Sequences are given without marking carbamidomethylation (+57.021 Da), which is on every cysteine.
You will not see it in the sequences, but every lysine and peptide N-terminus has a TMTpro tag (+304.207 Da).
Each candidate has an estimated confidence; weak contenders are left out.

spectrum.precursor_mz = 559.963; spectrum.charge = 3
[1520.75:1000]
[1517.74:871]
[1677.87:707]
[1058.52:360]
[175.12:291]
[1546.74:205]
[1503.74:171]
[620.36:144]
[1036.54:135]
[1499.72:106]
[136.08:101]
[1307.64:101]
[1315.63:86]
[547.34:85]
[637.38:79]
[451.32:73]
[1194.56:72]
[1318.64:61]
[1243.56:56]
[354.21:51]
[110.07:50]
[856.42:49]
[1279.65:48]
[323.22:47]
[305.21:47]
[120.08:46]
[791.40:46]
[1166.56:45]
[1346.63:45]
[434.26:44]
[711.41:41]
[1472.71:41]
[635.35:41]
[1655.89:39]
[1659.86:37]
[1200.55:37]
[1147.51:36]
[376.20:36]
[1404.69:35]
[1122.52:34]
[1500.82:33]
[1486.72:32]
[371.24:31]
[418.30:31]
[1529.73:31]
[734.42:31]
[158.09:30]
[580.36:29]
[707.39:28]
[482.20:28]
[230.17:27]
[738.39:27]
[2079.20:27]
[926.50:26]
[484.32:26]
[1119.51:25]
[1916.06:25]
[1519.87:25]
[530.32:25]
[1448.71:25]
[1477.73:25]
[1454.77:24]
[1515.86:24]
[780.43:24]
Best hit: unassigned
Observed mass: 1676.867 Da

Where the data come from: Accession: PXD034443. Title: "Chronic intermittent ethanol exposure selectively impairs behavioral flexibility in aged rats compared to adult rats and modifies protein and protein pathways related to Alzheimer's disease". Origin (species): Rattus norvegicus. The sample: material: hippocampus; time: aged (70 weeks old at start); tmt mix: ethanol gavage and water gavage rats; fraction: 2. The peptides result from digestion with trypsin. Mass spectrometer used: Q Exactive HF.